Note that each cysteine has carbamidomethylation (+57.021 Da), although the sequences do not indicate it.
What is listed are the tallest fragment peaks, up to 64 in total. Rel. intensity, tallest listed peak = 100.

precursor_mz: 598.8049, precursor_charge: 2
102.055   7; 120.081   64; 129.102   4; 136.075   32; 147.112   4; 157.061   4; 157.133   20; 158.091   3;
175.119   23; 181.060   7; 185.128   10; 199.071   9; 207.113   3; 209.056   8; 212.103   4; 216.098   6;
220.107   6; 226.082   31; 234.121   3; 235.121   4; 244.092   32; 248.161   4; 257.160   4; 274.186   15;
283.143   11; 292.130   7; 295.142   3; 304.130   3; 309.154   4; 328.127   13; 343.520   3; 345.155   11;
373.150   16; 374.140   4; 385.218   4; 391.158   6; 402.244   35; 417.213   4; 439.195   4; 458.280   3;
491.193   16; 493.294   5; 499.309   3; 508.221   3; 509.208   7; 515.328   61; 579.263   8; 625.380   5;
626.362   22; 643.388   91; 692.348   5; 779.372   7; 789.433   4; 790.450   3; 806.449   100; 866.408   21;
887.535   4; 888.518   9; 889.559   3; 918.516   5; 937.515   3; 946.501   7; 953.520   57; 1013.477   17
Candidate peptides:
1) ENFYQLQVR [0.99]
Modifications: none
Calculated mass: 1195.5986 Da
Error: -2.8 ppm
Intensity explained: 69%
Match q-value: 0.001
Neutral mass: 1195.595 Da
Stretches of unproven order: E1-N2
What each peak is:
102.055   7 a(1); 120.081   64 immonium F; 129.102   4 ?; 136.075   32 immonium Y; 147.112   4 ?; 157.061   4 ?; 157.133   20 ?; 158.091   3 y(1)-NH3;
175.119   23 y(1); 181.060   7 ?; 185.128   10 ?; 199.071   9 ?; 207.113   3 ?; 209.056   8 ?; 212.103   4 ?; 216.098   6 a(2);
220.107   6 ?; 226.082   31 b(2)-H2O; 234.121   3 ?; 235.121   4 ?; 244.092   32 b(2); 248.161   4 ?; 257.160   4 y(2)-NH3; 274.186   15 y(2);
283.143   11 ?; 292.130   7 int(YQ); 295.142   3 ?; 304.130   3 ?; 309.154   4 ?; 328.127   13 ?; 343.520   3 ?; 345.155   11 ?;
373.150   16 b(3)-H2O; 374.140   4 ?; 385.218   4 y(3)-NH3; 391.158   6 b(3); 402.244   35 y(3); 417.213   4 ?; 439.195   4 int(FYQ); 458.280   3 ?;
491.193   16 ?; 493.294   5 ?; 499.309   3 ?; 508.221   3 ?; 509.208   7 ?; 515.328   61 y(4); 579.263   8 ?; 625.380   5 ?;
626.362   22 y(5)-NH3; 643.388   91 y(5); 692.348   5 ?; 779.372   7 ?; 789.433   4 y(6)-NH3; 790.450   3 ?; 806.449   100 y(6); 866.408   21 ?;
887.535   4 ?; 888.518   9 ?; 889.559   3 ?; 918.516   5 ?; 937.515   3 ?; 946.501   7 ?; 953.520   57 y(7); 1013.477   17 ?

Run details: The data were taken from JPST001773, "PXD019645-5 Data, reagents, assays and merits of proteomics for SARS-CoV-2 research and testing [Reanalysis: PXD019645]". Deep-scale proteomes of cell line models used in SARS-CoV-2 research (Calu-3, Caco-2, ACE2-transfected A549, Vero E6) and proteome changes upon viral infection of Vero E6 cells, reanalysed here. The peptides come from proteins digested with trypsin. Instrument used: Orbitrap Fusion Lumos.